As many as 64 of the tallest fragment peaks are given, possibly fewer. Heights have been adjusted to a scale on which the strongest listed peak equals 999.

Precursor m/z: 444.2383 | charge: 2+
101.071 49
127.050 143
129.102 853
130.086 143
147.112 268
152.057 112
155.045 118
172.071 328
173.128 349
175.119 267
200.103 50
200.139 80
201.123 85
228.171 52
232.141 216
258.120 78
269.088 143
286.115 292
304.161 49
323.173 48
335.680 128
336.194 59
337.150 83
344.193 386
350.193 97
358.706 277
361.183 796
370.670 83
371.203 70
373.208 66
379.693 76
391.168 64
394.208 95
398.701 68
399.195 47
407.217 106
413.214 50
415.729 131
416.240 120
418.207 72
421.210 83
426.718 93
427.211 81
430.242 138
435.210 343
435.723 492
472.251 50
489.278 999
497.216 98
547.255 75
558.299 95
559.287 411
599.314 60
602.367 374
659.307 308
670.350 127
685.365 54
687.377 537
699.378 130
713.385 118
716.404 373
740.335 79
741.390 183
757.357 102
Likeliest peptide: GNNLKGER
Assignment confidence: 0.99
PTMs: none
Theoretical neutral mass: 886.4621 Da
Precursor mass error: -0.0 ppm
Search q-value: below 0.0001
Source protein: Nucleotidyl transferase domain-containing protein (Amuc_0031, B2UL89)
Peak assignments:
155.045 b2-NH3
172.071 b2
175.119 y1
258.120 a3
269.088 b3-NH3
286.115 b3
304.161 y2
350.193 y6-NH3^2
358.706 y6^2
361.183 y3
371.203 a4
399.195 b4
407.217 y7-NH3^2
415.729 y7^2
435.723 precursor-NH3^2
472.251 y4-NH3
489.278 y4
602.367 y5
699.378 y6-NH3
716.404 y6
Likely co-fragmented peptide: TVKEASPR, charge 2, m/z 444.25; its peaks: b2 201.123, y4 430.242, y5 559.287, y6 687.377, b7 713.385

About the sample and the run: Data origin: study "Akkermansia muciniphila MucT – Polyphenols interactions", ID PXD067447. The sample under study is from Akkermansia muciniphila ATCC BAA-835. Sample conditions: strain: MucT (ATCC BAA-835); material: cells; medium: basal medium; treatment: vehicle control; time: 21 h. Digestion enzyme: trypsin. How were the spectra acquired? On Orbitrap Exploris 480, using HCD.